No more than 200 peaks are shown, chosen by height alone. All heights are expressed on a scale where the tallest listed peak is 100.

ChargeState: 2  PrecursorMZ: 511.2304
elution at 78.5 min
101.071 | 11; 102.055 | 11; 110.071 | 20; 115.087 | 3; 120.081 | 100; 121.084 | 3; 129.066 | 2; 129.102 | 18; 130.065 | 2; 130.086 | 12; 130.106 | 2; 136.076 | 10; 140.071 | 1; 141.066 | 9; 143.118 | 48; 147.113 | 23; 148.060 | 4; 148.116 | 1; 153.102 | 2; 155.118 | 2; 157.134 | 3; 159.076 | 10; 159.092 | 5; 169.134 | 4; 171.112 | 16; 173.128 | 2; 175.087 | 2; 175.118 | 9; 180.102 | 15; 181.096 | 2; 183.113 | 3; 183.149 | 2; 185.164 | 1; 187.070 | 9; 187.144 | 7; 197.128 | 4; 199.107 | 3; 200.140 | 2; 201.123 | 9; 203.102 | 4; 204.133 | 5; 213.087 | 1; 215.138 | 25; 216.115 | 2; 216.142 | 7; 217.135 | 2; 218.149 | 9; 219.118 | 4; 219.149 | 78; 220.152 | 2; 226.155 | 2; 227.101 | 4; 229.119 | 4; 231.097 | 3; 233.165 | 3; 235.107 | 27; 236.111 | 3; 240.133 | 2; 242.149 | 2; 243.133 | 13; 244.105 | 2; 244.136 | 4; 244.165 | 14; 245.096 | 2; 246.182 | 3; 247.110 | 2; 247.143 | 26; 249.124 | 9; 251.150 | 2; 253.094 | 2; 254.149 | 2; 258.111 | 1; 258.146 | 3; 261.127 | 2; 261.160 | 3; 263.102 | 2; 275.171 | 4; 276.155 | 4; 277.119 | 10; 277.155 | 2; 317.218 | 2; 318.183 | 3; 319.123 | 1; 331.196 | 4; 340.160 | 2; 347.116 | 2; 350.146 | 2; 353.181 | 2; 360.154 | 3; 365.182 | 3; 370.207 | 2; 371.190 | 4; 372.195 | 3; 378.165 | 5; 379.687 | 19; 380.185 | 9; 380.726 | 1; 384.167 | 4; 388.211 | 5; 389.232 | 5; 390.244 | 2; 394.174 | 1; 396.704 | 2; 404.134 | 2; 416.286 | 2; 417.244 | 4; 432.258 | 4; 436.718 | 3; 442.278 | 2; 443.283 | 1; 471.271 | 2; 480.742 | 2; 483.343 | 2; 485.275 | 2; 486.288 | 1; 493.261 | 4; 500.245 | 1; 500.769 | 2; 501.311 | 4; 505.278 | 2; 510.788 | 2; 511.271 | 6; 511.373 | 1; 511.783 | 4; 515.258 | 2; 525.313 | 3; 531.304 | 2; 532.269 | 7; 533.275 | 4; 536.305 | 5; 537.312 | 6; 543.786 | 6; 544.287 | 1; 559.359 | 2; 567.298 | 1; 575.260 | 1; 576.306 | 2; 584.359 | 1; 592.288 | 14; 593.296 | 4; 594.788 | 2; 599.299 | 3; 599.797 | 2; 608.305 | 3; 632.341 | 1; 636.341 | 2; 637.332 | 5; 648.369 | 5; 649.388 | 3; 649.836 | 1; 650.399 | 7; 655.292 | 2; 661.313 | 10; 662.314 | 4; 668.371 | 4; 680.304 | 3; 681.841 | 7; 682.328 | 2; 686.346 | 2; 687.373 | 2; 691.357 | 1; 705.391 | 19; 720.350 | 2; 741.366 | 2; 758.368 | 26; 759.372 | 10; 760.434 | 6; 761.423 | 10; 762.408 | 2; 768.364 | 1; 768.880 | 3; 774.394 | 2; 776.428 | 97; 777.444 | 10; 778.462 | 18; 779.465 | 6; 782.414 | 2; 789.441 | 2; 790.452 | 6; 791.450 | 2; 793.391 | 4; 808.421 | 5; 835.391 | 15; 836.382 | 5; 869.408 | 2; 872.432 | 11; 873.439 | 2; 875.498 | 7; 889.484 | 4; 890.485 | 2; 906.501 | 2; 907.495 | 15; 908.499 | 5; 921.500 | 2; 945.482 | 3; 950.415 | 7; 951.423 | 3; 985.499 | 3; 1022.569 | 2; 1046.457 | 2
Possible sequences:
- ADGWC[Carbamidomethyl]WVK (90%)
Modifications: carbamidomethylation on C5; Chemical formula: C47H64N12O12S; Calculated mass: 1020.4487 Da; Error: -2.4 ppm; Backbone bonds with an ion: 6 of 7; Stretches of unproven order: G3-W4
Matched peaks: 147.113 y1 | 129.102 y1-18 | 835.391 y6 | 592.288 y4 | 130.086 y1-17 | 159.076 a2 | 187.070 b2 | 950.415 y7 | 159.092 Imm-W | 593.296 y4 iso1 | 432.258 y3 | 246.182 y2 | 951.423 y7 iso1 | 130.106 y1-18 iso1 | 148.116 y1 iso1 | 575.260 y4-17
Likely co-fragmented peptide: FVAGFIGSPK/2 at m/z 511.79, with 244.165 y2 | 247.143 b2 | 331.196 y3 | 648.369 y6 | 705.391 y7 | 776.428 y8 | 875.498 y9

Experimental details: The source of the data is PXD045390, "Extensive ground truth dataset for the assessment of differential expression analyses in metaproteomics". The proteins had been digested by trypsin. Setup: Orbitrap Exploris 480, HCD.